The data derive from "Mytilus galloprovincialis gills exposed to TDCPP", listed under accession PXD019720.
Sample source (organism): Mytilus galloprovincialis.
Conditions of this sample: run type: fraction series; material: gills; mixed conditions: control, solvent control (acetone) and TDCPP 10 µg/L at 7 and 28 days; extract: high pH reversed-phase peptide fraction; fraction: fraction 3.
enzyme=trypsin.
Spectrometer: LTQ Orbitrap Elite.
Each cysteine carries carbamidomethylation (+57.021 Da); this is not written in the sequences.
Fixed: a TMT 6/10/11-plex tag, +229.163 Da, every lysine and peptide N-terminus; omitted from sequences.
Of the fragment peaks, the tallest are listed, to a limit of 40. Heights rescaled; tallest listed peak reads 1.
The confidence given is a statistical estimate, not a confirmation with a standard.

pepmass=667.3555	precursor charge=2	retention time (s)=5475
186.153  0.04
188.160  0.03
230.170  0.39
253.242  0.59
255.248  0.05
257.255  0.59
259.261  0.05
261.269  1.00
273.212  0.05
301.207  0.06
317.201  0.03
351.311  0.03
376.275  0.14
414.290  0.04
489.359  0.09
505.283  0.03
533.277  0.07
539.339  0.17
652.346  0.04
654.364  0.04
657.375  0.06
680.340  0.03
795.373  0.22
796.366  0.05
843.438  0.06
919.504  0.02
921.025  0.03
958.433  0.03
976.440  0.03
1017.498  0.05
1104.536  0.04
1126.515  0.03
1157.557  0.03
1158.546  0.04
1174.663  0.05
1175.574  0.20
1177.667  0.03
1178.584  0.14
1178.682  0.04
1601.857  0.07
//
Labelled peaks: 230.170 [whole tag], 317.201 [b1], 376.275 [y1], 505.283 [a3], 533.277 [b3], 539.339 [y2], 652.346 [a4], 654.364 [y3], 680.340 [b4], 795.373 [b5], 958.433 [b6], 1017.498 [y6]
Top candidate: SSEFDYK (highly likely, 95%)
Modifications: only the fixed ones
Chemical formula: C55[13C]8H94N10[15N]2O19
Bonds covered: 5 of 6
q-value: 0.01
From protein: Uncharacterized protein (AM593_06111, A0A3L5TR23)
Protein positions: 43-49